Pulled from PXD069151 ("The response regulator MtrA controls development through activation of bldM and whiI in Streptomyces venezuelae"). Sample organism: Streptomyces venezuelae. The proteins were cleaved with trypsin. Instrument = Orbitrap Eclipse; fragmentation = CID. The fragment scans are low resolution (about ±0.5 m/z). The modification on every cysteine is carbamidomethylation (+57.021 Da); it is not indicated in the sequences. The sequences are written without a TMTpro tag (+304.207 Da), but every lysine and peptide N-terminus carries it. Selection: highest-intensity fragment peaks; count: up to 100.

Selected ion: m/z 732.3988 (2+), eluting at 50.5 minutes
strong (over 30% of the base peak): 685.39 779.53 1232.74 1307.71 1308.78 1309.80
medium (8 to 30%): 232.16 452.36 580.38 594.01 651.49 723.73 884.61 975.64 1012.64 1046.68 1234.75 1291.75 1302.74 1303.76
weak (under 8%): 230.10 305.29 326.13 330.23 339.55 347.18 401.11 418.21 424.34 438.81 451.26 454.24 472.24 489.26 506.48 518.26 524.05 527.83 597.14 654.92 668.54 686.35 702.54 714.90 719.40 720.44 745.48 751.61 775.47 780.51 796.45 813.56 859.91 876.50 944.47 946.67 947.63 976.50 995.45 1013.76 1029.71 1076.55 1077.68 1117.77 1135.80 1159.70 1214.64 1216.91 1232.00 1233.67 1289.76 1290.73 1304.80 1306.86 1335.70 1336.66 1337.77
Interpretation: FQAQPVAADGR, probability 99%
Modified residues: only the fixed ones; Calculated mass: 1462.7853 Da; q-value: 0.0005; Taxon: Streptomyces venezuelae; Measured neutral mass: 1462.783 Da; Residues the ladder does not order: none
Explained peaks: 232.16 (y_2); 347.18 (y_3); 418.21 (y_4); 489.26 (y_5); 685.39 (y_7); 813.56 (y_8); 884.61 (y_9); 1012.64 (y_10); 452.36 (b_1); 580.38 (b_2); 651.49 (b_3); 779.53 (b_4); 876.50 (b_5); 975.64 (b_6); 1046.68 (b_7); 1117.77 (b_8); 1232.74 (b_9); 1289.76 (b_10); 668.54 (y_7-NH3); 796.45 (y_8-NH3); 1029.71 (b_7-NH3); 424.34 (a_1); 751.61 (a_4); 947.63 (a_6); 723.73 (precursor-H2O 2+); 686.35 (y_7 isotope); 780.51 (b_4 isotope); 976.50 (b_6 isotope); 1013.76 (y_10 isotope); 1233.67 (b_9 isotope); 1290.73 (b_10 isotope)